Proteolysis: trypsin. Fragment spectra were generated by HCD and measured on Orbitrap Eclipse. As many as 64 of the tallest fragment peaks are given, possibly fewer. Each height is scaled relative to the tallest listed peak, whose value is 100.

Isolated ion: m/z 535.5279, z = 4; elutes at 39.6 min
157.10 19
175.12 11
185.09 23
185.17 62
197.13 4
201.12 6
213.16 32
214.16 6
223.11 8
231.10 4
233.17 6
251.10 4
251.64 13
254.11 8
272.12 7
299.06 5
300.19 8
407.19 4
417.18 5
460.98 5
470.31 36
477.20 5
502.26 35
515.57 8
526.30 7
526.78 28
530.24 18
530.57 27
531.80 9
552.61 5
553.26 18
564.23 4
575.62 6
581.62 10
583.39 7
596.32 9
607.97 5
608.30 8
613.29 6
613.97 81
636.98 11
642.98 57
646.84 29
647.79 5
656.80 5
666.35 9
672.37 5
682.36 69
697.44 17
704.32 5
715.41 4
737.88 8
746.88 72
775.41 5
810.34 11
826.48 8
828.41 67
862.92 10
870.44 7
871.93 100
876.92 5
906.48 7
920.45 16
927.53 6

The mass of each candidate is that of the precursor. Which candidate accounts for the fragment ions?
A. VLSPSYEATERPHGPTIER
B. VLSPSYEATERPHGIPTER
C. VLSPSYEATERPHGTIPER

B
Series b and y, matched ions: 17 for A, 19 for B and 17 for C.

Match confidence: 0.99
Peak labels: 175.12: y1 +R; 502.26: y4 +PTE; 251.64: y4++; 672.37: y6 +GI; 906.48: y8 +PH; 531.80: y9++ +R; 596.32: y10++ +E; 646.84: y11++ +T; 682.36: y12++ +A; 746.88: y13++ +E; 828.41: y14++ +Y; 552.61: y14+++; 871.93: y15++ +S; 581.62: y15+++; 920.45: y16++ +P; 613.97: y16+++; 642.98: y17+++ +S; 213.16: b2 +VL; 300.19: b3 +S; 737.88: y13-H2O++; 862.92: y15-H2O++; 608.30: b11-H2O++; 185.17: a2; 157.10: int(SP-CO); 185.09: int(SP); 201.12: int(LS); 223.11: int(SY-CO); 231.10: int(TE); 251.10: int(SY); 254.11: int(SPS-H2O); 272.12: int(SPS); 477.20: int(PSYE)
Another precursor seems to contribute: AATENIPVVR/2 at m/z 535.31, with 470.31: y4; 583.39: y5; 697.44: y6; 826.48: y7; 927.53: y8